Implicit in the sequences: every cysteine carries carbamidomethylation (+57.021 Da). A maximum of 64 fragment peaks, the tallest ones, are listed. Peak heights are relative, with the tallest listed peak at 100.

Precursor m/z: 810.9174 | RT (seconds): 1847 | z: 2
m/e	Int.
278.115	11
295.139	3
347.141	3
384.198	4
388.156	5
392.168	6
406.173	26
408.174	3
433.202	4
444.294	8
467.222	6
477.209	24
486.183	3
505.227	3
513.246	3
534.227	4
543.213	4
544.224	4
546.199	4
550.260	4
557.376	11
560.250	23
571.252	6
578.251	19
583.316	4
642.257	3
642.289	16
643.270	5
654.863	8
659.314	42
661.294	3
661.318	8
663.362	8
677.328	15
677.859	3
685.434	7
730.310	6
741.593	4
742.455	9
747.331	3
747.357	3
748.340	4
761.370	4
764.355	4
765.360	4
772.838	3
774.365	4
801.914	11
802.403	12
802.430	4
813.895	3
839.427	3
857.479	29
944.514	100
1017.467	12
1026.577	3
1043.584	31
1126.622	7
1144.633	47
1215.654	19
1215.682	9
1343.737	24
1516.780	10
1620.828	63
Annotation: {"944.514": "y9", "1620.828": "prec", "1144.633": "y11", "659.314": "b6-H2O", "1043.584": "y10", "857.479": "y8", "406.173": "b3", "1343.737": "y13", "477.209": "b4", "560.250": "b5-H2O", "578.251": "b5", "677.328": "b6", "802.403": "prec-NH3^2", "557.376": "y5", "278.115": "b2", "801.914": "prec-H2O^2", "1215.682": "y12", "742.455": "y7", "444.294": "y4", "663.362": "y13-H2O^2", "1126.622": "y11-H2O", "685.434": "y6", "388.156": "b3-H2O", "550.260": "a5", "764.355": "b7", "1026.577": "y10-NH3", "747.331": "b7-NH3"}
Top hit: NYQATVSN(+0.98)GQLGVLR (0.99)
Modified residues: deamidation on N8 | Backbone bonds with an ion: 10 of 14 | Species: Caulobacter vibrioides

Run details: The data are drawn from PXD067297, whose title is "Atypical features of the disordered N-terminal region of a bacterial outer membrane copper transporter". The biological material was derived from Caulobacter vibrioides NA1000. Sample details: strain: NA1000; medium: PYE. Proteolytic enzyme: trypsin. Note that the instrument was timsTOF Pro.